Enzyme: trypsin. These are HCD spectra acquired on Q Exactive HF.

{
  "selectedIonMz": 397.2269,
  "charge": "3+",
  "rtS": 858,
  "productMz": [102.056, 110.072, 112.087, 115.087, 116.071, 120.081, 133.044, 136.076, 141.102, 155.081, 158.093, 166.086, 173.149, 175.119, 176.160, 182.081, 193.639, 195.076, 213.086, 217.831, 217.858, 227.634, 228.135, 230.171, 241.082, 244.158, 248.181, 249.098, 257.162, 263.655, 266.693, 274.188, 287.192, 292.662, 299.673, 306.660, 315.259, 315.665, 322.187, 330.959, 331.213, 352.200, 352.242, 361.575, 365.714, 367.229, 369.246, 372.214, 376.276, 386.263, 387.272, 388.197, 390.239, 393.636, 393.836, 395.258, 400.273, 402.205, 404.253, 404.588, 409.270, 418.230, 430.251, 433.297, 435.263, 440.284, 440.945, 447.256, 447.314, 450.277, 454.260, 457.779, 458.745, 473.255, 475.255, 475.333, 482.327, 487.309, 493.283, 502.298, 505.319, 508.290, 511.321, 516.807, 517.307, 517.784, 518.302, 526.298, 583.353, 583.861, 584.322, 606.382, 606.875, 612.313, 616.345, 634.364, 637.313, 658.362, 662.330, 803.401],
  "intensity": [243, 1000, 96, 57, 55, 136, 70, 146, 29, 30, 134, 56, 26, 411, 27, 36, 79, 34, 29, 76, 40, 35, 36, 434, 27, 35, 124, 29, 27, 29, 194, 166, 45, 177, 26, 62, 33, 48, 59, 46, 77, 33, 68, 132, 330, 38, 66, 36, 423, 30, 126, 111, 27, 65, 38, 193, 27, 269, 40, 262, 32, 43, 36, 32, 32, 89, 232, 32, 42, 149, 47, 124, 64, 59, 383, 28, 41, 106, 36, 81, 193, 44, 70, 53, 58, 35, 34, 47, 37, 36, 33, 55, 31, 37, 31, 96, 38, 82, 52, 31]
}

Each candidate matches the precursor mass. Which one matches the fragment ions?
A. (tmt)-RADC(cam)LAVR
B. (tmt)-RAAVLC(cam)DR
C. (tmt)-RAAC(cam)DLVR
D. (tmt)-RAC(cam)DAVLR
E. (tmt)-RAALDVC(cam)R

Candidate C.

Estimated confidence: very high
Peak annotations: 112.087 = R-NH3 immonium, 133.044 = C(cam) immonium, 158.093 = y_1-NH3, 175.119 = y_1, 193.639 = b_1²⁺, 230.171 = tag ion, 257.162 = y_2-NH3, 274.188 = y_2, 387.272 = y_3, 402.205 = b_5²⁺, 440.284 = b_2-NH3, 458.745 = b_6²⁺, 502.298 = y_4, 511.321 = b_3-NH3, 662.330 = y_5, 803.401 = b_5